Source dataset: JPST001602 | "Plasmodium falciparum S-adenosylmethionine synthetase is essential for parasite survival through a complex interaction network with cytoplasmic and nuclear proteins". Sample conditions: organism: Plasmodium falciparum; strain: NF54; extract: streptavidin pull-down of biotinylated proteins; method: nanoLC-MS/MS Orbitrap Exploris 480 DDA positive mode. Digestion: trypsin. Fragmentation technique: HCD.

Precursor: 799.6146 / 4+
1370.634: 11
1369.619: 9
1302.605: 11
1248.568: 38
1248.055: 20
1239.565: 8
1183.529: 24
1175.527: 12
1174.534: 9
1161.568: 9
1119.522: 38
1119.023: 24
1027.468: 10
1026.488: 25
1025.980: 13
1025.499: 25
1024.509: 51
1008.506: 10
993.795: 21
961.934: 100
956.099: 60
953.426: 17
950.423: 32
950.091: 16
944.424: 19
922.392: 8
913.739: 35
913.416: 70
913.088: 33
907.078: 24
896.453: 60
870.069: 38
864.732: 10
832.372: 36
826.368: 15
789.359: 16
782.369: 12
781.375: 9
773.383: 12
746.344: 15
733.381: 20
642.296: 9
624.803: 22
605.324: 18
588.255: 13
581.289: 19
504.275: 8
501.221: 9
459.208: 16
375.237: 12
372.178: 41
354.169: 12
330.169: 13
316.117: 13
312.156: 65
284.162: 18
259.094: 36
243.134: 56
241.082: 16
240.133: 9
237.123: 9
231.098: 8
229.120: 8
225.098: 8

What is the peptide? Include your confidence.
DTLEEIEEGEKPTESMESHQYQTEVTR
Reliability: very strong

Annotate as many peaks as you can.
ion	m/z
y16(2+)	961.93
y15(2+)	913.42
b3-H2O	312.16
y7	896.45
y24(3+)	956.10
int LE	243.13
y8	1024.51
int LEE	372.18
y22(3+)	870.07
y19(2+)+i	1119.52
y21(3+)	832.37
int EE	259.09
y23(3+)	913.09
y17(2+)+i	1026.49
y19(2+)	1119.02
y20(2+)	1183.53
y10(2+)	624.80
y25(3+)	993.80
y21(2+)	1248.06
y6	733.38
y9(2+)	581.29
y5	605.32
y16-NH3(2+)	953.43
int EE-H2O	241.08
b4	459.21
y20(3+)	789.36
y19(3+)	746.34
b3	330.17
b5	588.26
y17(2+)	1025.98
int EEG	316.12
y3	375.24
int LEE-H2O	354.17
b12	1370.63
y26(3+)	1027.47
y9	1161.57
int EEIE	501.22
y20-H2O(2+)	1174.53
y4	504.28
int SH	225.10
int EV	229.12
int TE	231.10

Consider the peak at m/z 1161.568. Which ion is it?
Assignment for m/z 1161.568: y9, i.e. the last 9 residues (HQYQTEVTR), charge 1+.

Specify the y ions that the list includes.
y3, y4, y5, y6, y7, y8, y9, y10, y15, y16, y17, y19, y20, y21, y22, y23, y24, y25 and y26.

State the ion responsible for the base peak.
That peak, m/z 961.934, is y16(2+): the last 16 residues (PTESMESHQYQTEVTR), charge 2+.

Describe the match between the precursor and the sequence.
Referenced to the computed m/z of 799.6122, the error is +3.0 ppm.